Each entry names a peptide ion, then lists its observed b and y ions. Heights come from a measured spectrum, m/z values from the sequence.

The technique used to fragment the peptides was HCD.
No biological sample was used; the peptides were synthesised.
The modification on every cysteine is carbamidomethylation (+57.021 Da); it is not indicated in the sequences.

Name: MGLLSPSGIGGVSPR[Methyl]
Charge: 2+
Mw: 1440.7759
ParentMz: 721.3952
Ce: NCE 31
mz: [189.069,189.135,286.187,302.153,373.219,415.237,470.764,502.269,514.280,529.309,586.331,699.415,756.436,843.468,940.521,1027.553,1140.637]
intensity: [120,20,10,320,30,30,170,60,70,30,220,30,90,80,1000,530,110]
ion: ["b2","y1","y2","b3","y3","b4","y10^2","b5","y11^2","y5","y6","y7","y8","y9","y10","y11","y12"]

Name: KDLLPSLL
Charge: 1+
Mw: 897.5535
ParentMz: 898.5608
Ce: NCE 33
mz: [244.129,245.186,332.218,357.213,429.271,470.297,542.355,567.350,654.382,767.466]
intensity: [560,150,50,520,950,1000,160,80,160,300]
ion: ["b2","y2","y3","b3","y4","b4","y5","b5","b6","b7"]

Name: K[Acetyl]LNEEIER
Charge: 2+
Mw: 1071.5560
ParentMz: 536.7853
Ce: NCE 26
mz: [175.119,284.197,304.162,398.240,417.246,527.282,546.288,656.325,675.331,769.409,789.374,902.458]
intensity: [60,250,70,80,70,40,110,30,140,10,1000,200]
ion: ["y1","b2","y2","b3","y3","b4","y4","b5","y5","b6","y6","y7"]

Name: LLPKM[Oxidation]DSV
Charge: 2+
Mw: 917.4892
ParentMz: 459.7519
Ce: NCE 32
mz: [118.086,205.118,227.175,346.668,403.210,467.181,595.276,692.328,805.412]
intensity: [90,50,220,530,10,120,140,1000,20]
ion: ["y1","y2","b2","y6^2","y7^2","y4","y5","y6","y7"]

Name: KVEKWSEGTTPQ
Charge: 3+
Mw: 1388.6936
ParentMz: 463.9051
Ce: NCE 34
mz: [147.076,228.171,244.129,345.177,357.213,444.235,472.745,485.308,523.269,573.793,671.388,758.420,887.462,944.484,1045.531]
intensity: [490,60,1000,10,120,30,30,60,60,90,20,20,20,30,40]
ion: ["y1","b2","y2","y3","b3","b7^2","b8^2","b4","b9^2","b10^2","b5","b6","b7","b8","b9"]

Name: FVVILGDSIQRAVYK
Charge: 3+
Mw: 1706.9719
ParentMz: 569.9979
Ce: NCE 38
mz: [147.113,247.144,310.176,346.213,409.245,459.297,480.282,482.782,540.296,568.807,625.349,636.383,681.891,731.425,764.441,781.440,877.525,964.557,1079.584,1136.606,1249.690,1362.774]
intensity: [360,1000,520,220,40,20,40,150,50,250,450,90,150,120,200,10,80,340,110,580,430,20]
ion: ["y1","b2","y2","b3","y3","b4","y4","y8^2","y9^2","y10^2","y11^2","y5","y12^2","y13^2","y6","b14^2","y7","y8","y9","y10","y11","y12"]

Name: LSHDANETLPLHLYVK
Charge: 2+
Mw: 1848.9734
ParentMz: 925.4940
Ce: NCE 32
mz: [147.113,246.181,338.182,409.245,453.209,491.235,522.329,524.246,539.762,638.289,659.388,664.833,721.375,767.332,772.472,802.907,825.436,852.441,868.380,868.952,869.524,981.464,1078.516,1083.656,1191.600,1212.699,1326.742,1328.659,1397.779,1441.743,1512.806,1604.807]
intensity: [250,180,400,530,620,30,350,360,40,200,360,690,480,250,40,290,450,90,240,200,1000,390,80,370,240,180,280,150,400,60,340,30]
ion: ["y1","y2","b3","y3","b4","b9^2","y4","b5","b10^2","b6","y5","b12^2","b13^2","b7","y6","b14^2","y14^2","b15^2","b8","y15^2","y7","b9","b10","y9","b11","y10","y11","b12","y12","b13","y13","b14"]

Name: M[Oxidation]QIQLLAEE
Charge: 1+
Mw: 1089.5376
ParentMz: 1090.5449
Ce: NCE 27
mz: [276.101,277.103,348.140,389.185,461.224,517.244,574.308,630.328,702.367,743.412,814.449,815.451,943.492]
intensity: [430,20,20,630,50,690,50,1000,180,480,350,30,180]
ion: ["b2","y2","y3","b3","y4","b4","y5","b5","y6","b6","b7","y7","b8"]

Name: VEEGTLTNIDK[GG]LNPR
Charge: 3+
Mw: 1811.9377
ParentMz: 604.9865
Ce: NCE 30
mz: [175.119,229.118,272.172,358.161,386.215,499.299,542.299,592.823,649.365,699.889,728.399,741.437,771.394,792.921,856.464,857.442,969.548,1083.591,1184.638,1297.722]
intensity: [100,1000,700,120,520,350,110,300,200,60,190,260,60,250,790,500,280,410,390,90]
ion: ["y1","b2","y2","b3","y3","y4","y8^2","y9^2","y10^2","y11^2","y12^2","y5","b13^2","y13^2","y6","y14^2","y7","y8","y9","y10"]

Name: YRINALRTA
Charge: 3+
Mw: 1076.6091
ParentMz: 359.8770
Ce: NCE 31
mz: [191.103,320.172,347.204,433.256,457.780,460.288,531.325,547.299,618.336,645.368]
intensity: [70,570,1000,150,230,770,380,390,140,130]
ion: ["y2","b2","y3","b3","y8^2","y4","y5","b4","b5","y6"]